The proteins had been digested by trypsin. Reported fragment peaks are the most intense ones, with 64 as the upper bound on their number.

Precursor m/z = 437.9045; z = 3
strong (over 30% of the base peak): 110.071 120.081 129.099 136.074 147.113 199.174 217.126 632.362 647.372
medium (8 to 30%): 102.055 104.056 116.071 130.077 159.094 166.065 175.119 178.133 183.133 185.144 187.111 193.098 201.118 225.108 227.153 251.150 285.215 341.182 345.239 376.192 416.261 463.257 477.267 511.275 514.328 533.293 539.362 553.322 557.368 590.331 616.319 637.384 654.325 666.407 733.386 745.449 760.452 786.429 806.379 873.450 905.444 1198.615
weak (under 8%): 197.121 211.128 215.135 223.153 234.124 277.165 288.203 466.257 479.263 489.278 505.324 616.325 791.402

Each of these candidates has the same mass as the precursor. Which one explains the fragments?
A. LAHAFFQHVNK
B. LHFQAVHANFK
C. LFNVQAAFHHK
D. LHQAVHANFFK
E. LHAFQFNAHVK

B

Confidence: firm
Ions assigned: 110.07 is imm(H); 120.08 is imm(F); 147.11 is y1; 223.15 is a2; 251.15 is b2; 479.26 is y4; 616.32 is y5; 786.43 is y7; 1198.62 is y10